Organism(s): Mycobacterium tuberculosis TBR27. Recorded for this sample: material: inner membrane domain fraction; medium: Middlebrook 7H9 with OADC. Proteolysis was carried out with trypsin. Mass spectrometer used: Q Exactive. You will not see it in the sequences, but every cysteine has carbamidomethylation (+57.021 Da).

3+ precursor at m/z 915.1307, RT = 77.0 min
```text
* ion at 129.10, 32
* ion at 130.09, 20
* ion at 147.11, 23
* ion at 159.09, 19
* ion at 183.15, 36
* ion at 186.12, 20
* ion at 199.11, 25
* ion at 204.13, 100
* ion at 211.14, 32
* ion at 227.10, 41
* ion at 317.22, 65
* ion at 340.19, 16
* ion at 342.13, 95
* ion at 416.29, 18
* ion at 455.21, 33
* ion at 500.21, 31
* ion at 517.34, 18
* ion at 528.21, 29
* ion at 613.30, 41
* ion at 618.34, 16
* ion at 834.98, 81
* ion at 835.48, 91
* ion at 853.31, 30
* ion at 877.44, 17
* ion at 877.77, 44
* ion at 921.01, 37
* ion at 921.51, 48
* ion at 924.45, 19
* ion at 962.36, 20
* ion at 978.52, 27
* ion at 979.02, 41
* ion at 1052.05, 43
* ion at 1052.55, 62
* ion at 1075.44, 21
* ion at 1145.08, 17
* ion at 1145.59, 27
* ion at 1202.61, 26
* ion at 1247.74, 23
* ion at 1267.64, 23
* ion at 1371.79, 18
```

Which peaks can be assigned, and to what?
- 129.10: y1-H2O
- 130.09: y1-NH3
- 147.11: y1
- 159.09: imm. W
- 183.15: a2
- 186.12: y2-H2O
- 199.11: internal PT
- 204.13: y2
- 211.14: b2
- 227.10: internal PE
- 317.22: y3
- 340.19: b3
- 342.13: internal PED
- 416.29: y4
- 455.21: b4
- 517.34: y5
- 528.21: internal PEDW
- 834.98: y15++
- 835.48: y15++ isotope
- 877.44: y23+++
- 877.77: y23+++ isotope
- 921.01: y17++
- 921.51: y17++ isotope
- 978.52: y18++
- 979.02: y18++ isotope
- 1052.05: y19++
- 1052.55: y19++ isotope
- 1075.44: b9
- 1202.61: y21++
- 1371.79: y12

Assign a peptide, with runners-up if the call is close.
#1 LPEDWFDGDPTVIVDREEITVIGK (high, 99%)